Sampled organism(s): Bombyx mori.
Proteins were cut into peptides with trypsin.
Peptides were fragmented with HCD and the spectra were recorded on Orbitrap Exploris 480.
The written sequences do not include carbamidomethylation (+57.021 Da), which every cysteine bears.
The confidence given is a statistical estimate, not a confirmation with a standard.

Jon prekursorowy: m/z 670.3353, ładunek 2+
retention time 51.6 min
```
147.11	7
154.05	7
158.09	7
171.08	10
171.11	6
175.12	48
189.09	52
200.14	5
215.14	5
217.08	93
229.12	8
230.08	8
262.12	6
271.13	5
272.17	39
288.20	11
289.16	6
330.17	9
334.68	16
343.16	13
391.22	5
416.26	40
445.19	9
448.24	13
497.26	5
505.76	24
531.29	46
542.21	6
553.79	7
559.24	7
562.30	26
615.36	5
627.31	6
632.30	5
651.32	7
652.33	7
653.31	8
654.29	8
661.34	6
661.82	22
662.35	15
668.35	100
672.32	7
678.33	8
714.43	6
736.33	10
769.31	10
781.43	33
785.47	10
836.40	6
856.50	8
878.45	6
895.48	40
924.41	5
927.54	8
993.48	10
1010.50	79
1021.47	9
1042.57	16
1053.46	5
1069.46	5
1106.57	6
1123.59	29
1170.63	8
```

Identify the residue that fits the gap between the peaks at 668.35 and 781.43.
A difference of 113.08 is observed; it matches leucine or isoleucine (L/I), residue mass 113.08.

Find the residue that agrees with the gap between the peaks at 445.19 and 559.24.
Observed difference: 114.05. Matching residue: asparagine (N). Residue mass: 114.04.

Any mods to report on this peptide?
No reportable modification.

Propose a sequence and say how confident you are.
SEIDNLHDQLR
Probability: 0.99

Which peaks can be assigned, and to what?
175.12 → y1
288.20 → y2
416.26 → y3
531.29 → y4
668.35 → y5
334.68 → y5^2+
781.43 → y6
391.22 → y6^2+
895.48 → y7
448.24 → y7^2+
1010.50 → y8
505.76 → y8^2+
1123.59 → y9
562.30 → y9^2+
217.08 → b2
330.17 → b3
445.19 → b4
559.24 → b5
672.32 → b6
924.41 → b8
158.09 → y1-NH3
651.32 → y5-NH3
878.45 → y7-NH3
993.48 → y8-NH3
1106.57 → y9-NH3
553.79 → y9-NH3^2+
542.21 → b5-NH3
189.09 → a2
661.34 → prec-H2O^2+
661.82 → prec-NH3^2+
229.12 → int(ID)
230.08 → int(DN)
343.16 → int(IDN)

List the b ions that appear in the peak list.
b2, b3, b4, b5, b6 and b8.

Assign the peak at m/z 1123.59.
Peak at m/z 1123.59, assigned y9: the last 9 residues (IDNLHDQLR), charge 1+.

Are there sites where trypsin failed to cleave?
Missed cleavages: none.

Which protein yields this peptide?
Nesprin-1 (A0A8R2LZE5), residues 3477 to 3487; the same sequence is also encoded elsewhere (other genes: 8).